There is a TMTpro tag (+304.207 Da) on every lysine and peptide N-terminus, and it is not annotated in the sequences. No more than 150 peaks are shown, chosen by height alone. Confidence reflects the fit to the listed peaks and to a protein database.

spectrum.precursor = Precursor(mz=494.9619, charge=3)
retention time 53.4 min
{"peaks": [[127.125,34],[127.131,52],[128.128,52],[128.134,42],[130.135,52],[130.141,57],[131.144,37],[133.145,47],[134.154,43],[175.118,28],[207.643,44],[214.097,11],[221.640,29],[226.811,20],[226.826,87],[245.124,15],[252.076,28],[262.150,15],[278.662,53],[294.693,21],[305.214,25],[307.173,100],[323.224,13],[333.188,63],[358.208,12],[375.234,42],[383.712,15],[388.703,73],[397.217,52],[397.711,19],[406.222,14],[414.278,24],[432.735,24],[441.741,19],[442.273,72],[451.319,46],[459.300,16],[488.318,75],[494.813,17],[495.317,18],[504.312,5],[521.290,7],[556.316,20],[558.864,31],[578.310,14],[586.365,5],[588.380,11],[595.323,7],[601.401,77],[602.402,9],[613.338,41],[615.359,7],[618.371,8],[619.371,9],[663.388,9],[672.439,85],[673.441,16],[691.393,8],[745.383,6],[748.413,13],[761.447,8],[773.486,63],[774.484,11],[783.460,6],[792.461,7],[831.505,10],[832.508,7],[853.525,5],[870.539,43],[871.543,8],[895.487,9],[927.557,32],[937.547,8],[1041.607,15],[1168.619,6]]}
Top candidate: HNGPTALILSR
Reliability: firm, 99%
Alternative assignments: none found
Modifications: only the fixed ones; Calculated monoisotopic mass: 1481.8639 Da; Error: -0.0 ppm; Intensity explained: 69%; Bonds covered: 10 of 10; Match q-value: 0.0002; Order not shown by the fragments: none
Peak annotations:
127.13  reporter ion
127.13  reporter ion
128.13  reporter ion
128.13  reporter ion
130.14  reporter ion
130.14  reporter ion
131.14  reporter ion
133.15  reporter ion
134.15  reporter ion
175.12  y1
221.64  b1(2+)
245.12  y2-NH3
262.15  y2
278.66  b2(2+)
305.21  tag ion
307.17  b3(2+)
358.21  y3-NH3
375.23  y3
397.22  b5-H2O(2+)
397.71  b5-NH3(2+)
406.22  b5(2+)
414.28  a1
432.74  b6-H2O(2+)
441.74  b6(2+)
442.27  b1
488.32  y4
556.32  b2
595.32  b3-H2O
601.40  y5
602.40  y5 isotope
613.34  b3
672.44  y6
673.44  y6 isotope
773.49  y7
774.48  y7 isotope
870.54  y8
871.54  y8 isotope
927.56  y9
1041.61  y10

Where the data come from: The protease used was trypsin. The mass spectrometer used for acquisition was Orbitrap Fusion Lumos.